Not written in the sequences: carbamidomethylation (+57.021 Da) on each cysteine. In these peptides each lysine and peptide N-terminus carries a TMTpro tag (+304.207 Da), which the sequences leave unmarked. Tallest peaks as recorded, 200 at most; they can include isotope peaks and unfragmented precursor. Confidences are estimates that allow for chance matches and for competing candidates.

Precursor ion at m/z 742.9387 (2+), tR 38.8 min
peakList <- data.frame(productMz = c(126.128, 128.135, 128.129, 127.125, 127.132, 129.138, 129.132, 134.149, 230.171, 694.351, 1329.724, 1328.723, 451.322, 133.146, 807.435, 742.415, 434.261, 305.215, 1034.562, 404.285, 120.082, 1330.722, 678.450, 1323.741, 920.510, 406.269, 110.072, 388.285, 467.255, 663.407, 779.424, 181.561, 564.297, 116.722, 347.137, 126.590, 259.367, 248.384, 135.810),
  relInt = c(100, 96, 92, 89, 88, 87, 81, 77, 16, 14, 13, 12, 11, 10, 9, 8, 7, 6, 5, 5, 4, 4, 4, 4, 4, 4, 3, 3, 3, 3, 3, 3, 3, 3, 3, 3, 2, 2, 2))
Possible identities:
1) EMEILNK (highly likely, 90%)
PTMs: only the fixed ones | Molecular formula: C53[13C]14H115N11[15N]4O19S | Calculated monoisotopic mass: 1483.8565 Da | Matched intensity: 88% | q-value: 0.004 | From protein: CRK SH3-binding GNRP (Rapgef1, Q3UHC1) | Species: Mus musculus | Observed mass: 1483.863 Da | Order not fixed by the main ion series: M2-E3
Ions assigned:
  451.32 y1
  678.45 y3
  434.26 b1
  694.35 b3
  807.44 b4
  920.51 b5
  1034.56 b6
  406.27 a1
  305.22 cleaved tag
  126.13 reporter ion
  127.13 reporter ion
  127.13 reporter ion
  128.13 reporter ion
  128.14 reporter ion
  129.13 reporter ion
  129.14 reporter ion
  133.15 reporter ion
  134.15 reporter ion

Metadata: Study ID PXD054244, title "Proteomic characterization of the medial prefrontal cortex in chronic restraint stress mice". Sample from Mus musculus. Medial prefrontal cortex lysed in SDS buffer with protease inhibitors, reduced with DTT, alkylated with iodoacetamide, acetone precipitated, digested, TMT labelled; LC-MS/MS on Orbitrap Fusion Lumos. Recorded for this sample: material: medial prefrontal cortex. The sample was digested using trypsin. The mass spectrometer used for acquisition was Orbitrap Fusion Lumos.